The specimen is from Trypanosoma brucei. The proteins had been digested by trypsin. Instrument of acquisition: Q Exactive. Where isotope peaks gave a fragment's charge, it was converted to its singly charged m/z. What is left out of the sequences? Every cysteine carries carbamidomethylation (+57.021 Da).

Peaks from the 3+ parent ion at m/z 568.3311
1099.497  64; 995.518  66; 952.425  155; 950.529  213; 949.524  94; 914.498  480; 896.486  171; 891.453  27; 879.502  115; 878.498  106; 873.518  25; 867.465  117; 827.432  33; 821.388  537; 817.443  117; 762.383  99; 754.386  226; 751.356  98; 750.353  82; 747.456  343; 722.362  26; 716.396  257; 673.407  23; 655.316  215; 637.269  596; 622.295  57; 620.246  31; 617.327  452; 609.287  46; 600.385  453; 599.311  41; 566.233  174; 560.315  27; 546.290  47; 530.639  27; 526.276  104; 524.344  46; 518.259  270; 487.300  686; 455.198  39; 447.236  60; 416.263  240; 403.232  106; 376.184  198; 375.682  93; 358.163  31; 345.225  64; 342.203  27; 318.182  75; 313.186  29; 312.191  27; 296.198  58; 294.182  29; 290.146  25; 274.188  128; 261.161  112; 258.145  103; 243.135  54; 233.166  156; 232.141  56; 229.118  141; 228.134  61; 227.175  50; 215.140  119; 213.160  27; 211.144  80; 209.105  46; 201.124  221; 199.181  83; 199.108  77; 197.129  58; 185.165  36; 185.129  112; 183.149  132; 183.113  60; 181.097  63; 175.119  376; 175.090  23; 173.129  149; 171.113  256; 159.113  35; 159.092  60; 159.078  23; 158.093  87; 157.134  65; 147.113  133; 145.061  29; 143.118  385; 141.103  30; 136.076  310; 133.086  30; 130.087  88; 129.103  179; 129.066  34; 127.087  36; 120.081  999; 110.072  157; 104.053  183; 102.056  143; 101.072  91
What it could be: {"LPLTVLAQLVEVHDR": 0.90}
Elemental formula: C77H131N21O22
Calculated mass: 1701.9778 Da
Error: -3.7 ppm
Explained intensity: 14%
Cleavages seen: 10 of 14
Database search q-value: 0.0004
Source protein: Uncharacterized protein (Tb05.30H13.1040, Q57V95)
Location: 856-870
Precursor neutral mass: 1701.971 Da
Residues whose order the peaks leave open: L3-V5, L6-A7, V12-H13
Fragment matches: 175.119 y1+; 290.146 y2+; 526.276 y4+; 655.316 y5+; 754.386 y6+; 867.465 y7+; 995.518 y8+; 530.639 y14+++; 211.144 b2+; 524.344 b5+; 158.093 y1-NH3+; 183.149 a2+; 101.072 Q immonium; 102.056 E immonium; 110.072 H immonium